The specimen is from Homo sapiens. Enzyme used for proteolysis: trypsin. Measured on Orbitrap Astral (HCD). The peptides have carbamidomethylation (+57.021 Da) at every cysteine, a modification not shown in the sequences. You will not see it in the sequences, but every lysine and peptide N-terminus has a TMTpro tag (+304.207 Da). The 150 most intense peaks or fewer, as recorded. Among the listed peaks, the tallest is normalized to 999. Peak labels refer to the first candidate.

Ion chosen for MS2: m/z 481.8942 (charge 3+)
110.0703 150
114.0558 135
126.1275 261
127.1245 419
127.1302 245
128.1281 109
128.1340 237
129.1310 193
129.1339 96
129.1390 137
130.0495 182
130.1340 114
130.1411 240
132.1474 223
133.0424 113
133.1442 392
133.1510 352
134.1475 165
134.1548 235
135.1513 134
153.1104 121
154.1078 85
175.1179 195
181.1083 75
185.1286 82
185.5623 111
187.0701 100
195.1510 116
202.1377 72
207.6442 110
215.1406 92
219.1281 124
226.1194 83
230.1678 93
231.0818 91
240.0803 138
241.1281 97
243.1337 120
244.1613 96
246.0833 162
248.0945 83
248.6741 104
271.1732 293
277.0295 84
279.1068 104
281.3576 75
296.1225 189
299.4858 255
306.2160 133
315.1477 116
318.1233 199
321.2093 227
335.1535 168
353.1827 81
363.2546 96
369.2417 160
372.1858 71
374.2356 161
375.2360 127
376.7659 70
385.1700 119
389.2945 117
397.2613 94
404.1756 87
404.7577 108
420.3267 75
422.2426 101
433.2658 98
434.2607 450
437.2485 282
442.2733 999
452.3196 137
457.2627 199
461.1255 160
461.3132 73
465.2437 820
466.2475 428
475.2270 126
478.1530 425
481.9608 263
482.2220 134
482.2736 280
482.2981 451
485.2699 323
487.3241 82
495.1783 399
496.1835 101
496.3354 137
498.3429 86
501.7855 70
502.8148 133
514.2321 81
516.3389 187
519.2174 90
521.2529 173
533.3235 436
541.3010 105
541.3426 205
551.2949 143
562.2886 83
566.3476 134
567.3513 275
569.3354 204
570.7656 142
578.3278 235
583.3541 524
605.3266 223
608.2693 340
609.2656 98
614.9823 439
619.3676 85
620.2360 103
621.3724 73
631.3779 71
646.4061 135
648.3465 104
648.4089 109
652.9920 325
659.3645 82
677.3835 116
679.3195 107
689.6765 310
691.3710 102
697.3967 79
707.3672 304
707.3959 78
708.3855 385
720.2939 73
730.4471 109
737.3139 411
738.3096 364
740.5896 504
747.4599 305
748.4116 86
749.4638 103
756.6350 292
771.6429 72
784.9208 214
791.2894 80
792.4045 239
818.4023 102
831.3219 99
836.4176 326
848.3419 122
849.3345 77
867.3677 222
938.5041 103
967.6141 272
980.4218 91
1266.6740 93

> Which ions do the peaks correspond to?
175.1179 is y1, 335.1535 is y2, 495.1783 is y3, 248.0945 is y3^2+, 608.2693 is y4, 737.3139 is y5, 465.2437 is b1, 578.3278 is b2, 707.3672 is b3, 836.4176 is b4, 318.1233 is y2-NH3, 478.1530 is y3-NH3, 296.1225 is y4-NH3^2+, 720.2939 is y5-NH3, 848.3419 is y6-H2O, 849.3345 is y6-NH3, 818.4023 is b4-H2O, 437.2485 is a1, 133.0424 is immonium C(cam), 126.1275 is tag reporter, 127.1245 is tag reporter, 127.1302 is tag reporter, 128.1281 is tag reporter, 128.1340 is tag reporter, 129.1310 is tag reporter, 129.1339 is tag reporter, 129.1390 is tag reporter, 130.1340 is tag reporter, 130.1411 is tag reporter, 132.1474 is tag reporter, 133.1442 is tag reporter, 133.1510 is tag reporter, 134.1475 is tag reporter, 134.1548 is tag reporter, 135.1513 is tag reporter, 466.2475 is b1 M+1, 496.1835 is y3 M+1

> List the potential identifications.
  CLEELCCR (very strong)